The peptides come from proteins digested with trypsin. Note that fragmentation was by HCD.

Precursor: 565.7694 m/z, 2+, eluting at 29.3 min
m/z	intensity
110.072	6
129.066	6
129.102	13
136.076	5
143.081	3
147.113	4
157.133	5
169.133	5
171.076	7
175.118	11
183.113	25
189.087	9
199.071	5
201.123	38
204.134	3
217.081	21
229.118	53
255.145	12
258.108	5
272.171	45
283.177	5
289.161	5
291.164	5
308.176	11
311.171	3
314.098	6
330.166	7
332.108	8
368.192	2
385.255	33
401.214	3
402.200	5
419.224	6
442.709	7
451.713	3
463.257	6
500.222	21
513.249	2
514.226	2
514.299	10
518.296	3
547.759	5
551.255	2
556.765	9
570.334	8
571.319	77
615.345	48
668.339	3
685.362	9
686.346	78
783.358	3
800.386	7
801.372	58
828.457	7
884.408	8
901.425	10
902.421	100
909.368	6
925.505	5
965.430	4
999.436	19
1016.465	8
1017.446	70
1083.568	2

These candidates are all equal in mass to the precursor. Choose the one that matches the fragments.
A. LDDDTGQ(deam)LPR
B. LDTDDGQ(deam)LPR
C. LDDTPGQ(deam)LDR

B fits best.

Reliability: almost certain
Assigned peaks: [(902.42, "y8"), (686.35, "y6"), (571.32, "y5"), (1017.45, "y9"), (801.37, "y7"), (229.12, "b2"), (272.17, "y2"), (201.12, "a2"), (385.26, "y3"), (217.08, "int(DT)"), (500.22, "y9-H2O 2+"), (999.44, "y9-H2O"), (255.15, "y2-NH3"), (175.12, "y1"), (514.30, "y4"), (189.09, "int(DT-CO)"), (556.77, "prec-H2O 2+"), (332.11, "int(DTD)"), (884.41, "y8-H2O"), (442.71, "y8-H2O 2+"), (330.17, "b3"), (314.10, "int(DTD-H2O)"), (199.07, "int(DT-H2O)"), (668.34, "y6-H2O"), (783.36, "y7-H2O"), (451.71, "y8 2+")]